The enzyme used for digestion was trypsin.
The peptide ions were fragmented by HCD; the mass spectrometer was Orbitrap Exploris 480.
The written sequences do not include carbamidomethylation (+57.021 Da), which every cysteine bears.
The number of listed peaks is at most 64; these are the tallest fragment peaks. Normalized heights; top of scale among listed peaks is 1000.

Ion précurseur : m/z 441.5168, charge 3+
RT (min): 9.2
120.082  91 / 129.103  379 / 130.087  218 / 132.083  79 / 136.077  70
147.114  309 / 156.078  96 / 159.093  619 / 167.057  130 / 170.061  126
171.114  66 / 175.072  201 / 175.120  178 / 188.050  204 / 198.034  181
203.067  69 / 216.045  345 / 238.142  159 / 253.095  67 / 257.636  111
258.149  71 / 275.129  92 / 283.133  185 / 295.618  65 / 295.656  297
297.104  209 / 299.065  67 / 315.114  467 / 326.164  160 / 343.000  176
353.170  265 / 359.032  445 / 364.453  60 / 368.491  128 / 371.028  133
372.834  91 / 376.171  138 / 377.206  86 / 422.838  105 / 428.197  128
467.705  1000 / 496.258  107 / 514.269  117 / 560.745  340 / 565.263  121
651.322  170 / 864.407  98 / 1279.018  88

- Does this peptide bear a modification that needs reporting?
  Negative.

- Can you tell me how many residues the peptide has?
  Number of residues: 12.

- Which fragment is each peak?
  m/z 159.093: immonium W
m/z 175.072: a2
m/z 175.120: y1
m/z 203.067: b2
m/z 238.142: y4²⁺
m/z 295.656: y5²⁺
m/z 353.170: y6²⁺
m/z 467.705: y9²⁺
m/z 560.745: y10²⁺

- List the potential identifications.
  DSWGGDDDRGSR
Reliability: high

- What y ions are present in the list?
  y1, y4, y5, y6, y9 and y10.

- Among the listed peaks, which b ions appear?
  b2.